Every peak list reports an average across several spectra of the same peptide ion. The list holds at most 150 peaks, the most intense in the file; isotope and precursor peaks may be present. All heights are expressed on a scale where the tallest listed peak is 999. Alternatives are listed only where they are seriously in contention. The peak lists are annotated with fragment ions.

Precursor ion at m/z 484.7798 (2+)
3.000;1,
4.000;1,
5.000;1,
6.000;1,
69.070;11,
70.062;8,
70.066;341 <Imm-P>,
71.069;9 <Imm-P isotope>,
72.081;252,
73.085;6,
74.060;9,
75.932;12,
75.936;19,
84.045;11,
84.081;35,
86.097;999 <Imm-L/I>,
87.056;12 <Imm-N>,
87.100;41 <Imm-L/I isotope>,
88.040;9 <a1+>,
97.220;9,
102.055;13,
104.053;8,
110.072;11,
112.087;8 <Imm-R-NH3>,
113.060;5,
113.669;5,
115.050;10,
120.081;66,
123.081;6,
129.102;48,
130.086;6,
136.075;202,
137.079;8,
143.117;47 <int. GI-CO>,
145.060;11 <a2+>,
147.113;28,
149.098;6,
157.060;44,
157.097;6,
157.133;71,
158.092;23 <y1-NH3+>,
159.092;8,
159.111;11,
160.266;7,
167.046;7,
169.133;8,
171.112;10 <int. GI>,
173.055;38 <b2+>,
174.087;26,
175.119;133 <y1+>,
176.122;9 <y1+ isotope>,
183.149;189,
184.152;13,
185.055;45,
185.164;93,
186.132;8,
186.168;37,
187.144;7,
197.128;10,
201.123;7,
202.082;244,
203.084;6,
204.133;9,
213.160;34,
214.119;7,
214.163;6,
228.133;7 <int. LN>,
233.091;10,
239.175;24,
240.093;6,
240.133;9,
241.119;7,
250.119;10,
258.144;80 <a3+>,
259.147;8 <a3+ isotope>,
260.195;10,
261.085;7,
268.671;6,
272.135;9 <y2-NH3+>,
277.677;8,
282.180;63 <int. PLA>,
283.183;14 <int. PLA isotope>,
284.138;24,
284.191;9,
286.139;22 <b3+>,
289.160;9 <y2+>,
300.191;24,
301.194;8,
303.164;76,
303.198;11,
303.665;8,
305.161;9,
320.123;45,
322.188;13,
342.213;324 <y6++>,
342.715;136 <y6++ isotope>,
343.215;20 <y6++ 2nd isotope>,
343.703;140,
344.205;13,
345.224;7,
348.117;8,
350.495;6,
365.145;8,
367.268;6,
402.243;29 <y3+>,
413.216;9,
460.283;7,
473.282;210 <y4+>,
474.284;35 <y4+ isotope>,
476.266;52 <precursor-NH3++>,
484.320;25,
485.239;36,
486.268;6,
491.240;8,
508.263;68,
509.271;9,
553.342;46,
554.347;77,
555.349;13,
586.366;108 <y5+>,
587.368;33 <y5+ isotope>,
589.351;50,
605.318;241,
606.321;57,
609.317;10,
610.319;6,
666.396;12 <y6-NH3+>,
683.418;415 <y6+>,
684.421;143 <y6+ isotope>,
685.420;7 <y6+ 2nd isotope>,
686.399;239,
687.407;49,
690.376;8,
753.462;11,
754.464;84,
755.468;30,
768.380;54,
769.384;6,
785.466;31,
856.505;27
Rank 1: N[Deamidated]GIPLALNR
Est. probability: 99%
Modified residues: deamidation on N1; Calculated monoisotopic mass: 967.5451 Da; Explained intensity: 50%; Species: Escherichia coli; Residues whose order the peaks leave open: N1-G2

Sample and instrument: The sample is from Escherichia coli. The experiment used HCD for fragmentation.